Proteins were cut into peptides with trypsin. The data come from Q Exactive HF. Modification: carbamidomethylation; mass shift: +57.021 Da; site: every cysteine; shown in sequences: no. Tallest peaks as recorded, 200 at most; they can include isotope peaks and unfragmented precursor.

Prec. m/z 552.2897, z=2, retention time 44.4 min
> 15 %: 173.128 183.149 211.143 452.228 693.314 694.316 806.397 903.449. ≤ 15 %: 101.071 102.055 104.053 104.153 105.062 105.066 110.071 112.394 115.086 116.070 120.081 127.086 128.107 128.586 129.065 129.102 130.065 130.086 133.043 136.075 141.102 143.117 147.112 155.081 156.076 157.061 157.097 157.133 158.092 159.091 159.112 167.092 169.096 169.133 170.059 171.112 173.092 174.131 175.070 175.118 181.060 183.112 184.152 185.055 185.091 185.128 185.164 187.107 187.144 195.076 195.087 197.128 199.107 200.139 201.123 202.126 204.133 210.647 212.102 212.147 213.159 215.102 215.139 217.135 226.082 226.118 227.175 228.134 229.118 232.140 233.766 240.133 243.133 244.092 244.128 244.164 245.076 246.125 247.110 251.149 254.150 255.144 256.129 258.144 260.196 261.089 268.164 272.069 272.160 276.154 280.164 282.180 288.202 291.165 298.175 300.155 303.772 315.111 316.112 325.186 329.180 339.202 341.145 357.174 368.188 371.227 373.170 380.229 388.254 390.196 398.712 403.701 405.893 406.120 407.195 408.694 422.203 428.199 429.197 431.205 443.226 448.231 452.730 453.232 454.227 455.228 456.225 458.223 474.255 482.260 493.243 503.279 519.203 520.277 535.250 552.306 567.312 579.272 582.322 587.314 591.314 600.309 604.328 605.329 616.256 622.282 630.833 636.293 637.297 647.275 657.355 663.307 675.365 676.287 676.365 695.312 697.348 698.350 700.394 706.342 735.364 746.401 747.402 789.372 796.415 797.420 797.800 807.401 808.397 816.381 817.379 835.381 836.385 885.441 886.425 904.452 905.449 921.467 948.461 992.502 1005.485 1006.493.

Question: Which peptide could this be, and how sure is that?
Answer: SIPLGGMCIR (confident)

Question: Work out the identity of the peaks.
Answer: Imm-M 104.053, Imm-C(cam) 133.043, int. LG-CO 143.117, y1-NH3+ 158.092, int. LG 171.112, a2+ 173.128, a2+ iso1 174.131, y1+ 175.118, b2-H2O+ 183.112, int. IP-CO 183.149, int. IP-CO iso1 184.152, b2+ 201.123, b2+ iso1 202.126, int. IP 211.143, int. IP iso1 212.147, int. LGG 228.134, int. PLG 268.164, b3-H2O+ 280.164, y2+ 288.202, b3+ 298.175, int. PLGG 325.186, y7++ 403.701, int. GGMC 406.120, y3-NH3+ 431.205, y3+ 448.231, y8++ 452.228, y8++ iso1 452.730, y8++ iso2 453.232, int. PLGGM 456.225, y4+ 579.272, int. PLGGMC 616.256, y5+ 636.293, y5+ iso1 637.297, y6-NH3+ 676.287, y6+ 693.314, y6+ iso1 694.316, y7-NH3+ 789.372, y7+ 806.397, y7+ iso1 807.401, y7+ iso2 808.397, y8-NH3+ 886.425, y8+ 903.449, y8+ iso1 904.452, y8+ iso2 905.449